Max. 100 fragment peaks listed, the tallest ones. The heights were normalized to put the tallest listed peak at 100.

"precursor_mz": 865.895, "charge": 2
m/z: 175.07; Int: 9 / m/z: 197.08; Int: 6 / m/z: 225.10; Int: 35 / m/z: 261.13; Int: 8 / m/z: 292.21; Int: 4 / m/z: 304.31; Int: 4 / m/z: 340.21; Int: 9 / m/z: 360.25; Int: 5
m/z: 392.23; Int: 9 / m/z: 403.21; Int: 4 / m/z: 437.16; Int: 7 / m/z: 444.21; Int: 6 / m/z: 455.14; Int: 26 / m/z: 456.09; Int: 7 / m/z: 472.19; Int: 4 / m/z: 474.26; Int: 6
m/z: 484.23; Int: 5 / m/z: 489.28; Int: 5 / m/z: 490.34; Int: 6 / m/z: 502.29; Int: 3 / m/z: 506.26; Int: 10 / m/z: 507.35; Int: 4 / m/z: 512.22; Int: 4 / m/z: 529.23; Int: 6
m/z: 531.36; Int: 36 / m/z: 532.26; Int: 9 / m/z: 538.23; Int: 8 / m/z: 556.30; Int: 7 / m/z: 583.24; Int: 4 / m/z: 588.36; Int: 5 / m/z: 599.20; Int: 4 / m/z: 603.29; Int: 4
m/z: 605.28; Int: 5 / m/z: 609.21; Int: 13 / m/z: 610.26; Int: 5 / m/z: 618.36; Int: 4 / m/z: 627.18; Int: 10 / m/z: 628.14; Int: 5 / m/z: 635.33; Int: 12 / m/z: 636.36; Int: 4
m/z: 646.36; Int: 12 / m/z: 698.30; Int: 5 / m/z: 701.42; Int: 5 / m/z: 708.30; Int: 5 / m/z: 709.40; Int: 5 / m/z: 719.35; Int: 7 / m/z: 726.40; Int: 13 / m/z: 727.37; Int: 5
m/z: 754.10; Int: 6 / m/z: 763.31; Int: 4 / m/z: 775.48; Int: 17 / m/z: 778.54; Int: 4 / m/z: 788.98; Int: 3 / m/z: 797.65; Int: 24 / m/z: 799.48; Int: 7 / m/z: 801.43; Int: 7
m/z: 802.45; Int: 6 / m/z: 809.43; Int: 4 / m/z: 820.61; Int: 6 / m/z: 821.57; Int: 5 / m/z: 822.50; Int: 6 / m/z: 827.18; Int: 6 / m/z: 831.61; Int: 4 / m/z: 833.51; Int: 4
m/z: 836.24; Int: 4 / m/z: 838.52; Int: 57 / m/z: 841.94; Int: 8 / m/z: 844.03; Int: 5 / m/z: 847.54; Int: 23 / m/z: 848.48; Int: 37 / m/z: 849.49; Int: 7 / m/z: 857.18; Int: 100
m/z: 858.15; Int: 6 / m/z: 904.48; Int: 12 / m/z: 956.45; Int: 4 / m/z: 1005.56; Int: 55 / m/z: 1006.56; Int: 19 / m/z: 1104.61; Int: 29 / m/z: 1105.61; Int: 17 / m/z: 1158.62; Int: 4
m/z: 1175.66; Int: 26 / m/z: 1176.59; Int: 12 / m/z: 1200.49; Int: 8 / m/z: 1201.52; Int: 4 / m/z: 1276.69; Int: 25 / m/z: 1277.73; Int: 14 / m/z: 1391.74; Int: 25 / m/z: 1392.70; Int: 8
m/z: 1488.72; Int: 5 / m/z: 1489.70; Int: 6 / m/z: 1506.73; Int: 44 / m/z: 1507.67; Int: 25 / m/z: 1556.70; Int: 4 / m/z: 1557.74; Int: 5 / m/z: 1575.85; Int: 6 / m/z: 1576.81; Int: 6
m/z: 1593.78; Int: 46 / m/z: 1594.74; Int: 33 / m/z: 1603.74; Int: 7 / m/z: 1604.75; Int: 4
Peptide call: HSDDTAVTEEDKVER (99%)
Modifications: none; Elemental formula: C69H111N21O31; Theoretical neutral mass: 1729.7755 Da; Intensity explained: 68%; Bonds covered: 14 of 14; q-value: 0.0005; Neutral mass: 1729.775 Da
Assigned peaks:
mz,ion
175.07,y1
197.08,a2
225.10,b2
304.31,y2
340.21,b3
403.21,y3
437.16,b4-H2O
455.14,b4
456.09,b4 M+1
531.36,y4
532.26,y4 M+1
538.23,b5-H2O
556.30,b5
588.36,y10(2+)
599.20,a6
609.21,b6-H2O
627.18,b6
628.14,b6 M+1
646.36,y5
708.30,b7-H2O
726.40,b7
727.37,b7 M+1
775.48,y6
797.65,y14(2+)
809.43,b8-H2O
857.18,precursor-H2O(2+)
904.48,y7
956.45,b9
1005.56,y8
1006.56,y8 M+1
1104.61,y9
1105.61,y9 M+1
1158.62,y10-NH3
1175.66,y10
1176.59,y10 M+1
1200.49,b11
1201.52,b11 M+1
1276.69,y11
1277.73,y11 M+1
1391.74,y12
1392.70,y12 M+1
1488.72,y13-H2O
1489.70,y13-NH3
1506.73,y13
1507.67,y13 M+1
1556.70,b14
1575.85,y14-H2O
1593.78,y14
1594.74,y14 M+1

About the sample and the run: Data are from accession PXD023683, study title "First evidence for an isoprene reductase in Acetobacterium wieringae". An anaerobic enrichment culture dominated by Acetobacterium wieringae (with a minor Comamonas sp.) was grown on H2/bicarbonate with or without isoprene to find proteins involved in isoprene reduction to methylbutene. Label-free comparative metaproteomics of replicate cultures from both conditions was combined with metagenome-assembled genomes. Sample conditions: organism: enrichment culture (Acetobacterium wieringae and Comamonas sp.); material: cells; medium: H2/bicarbonate minimal medium; treatment: isoprene; time: 10 days. Enzymatic digestion was performed using trypsin. The instrument in this experiment was Orbitrap Fusion Lumos; ions were fragmented by HCD. Fragment masses are of low resolution, good to about 0.5 m/z.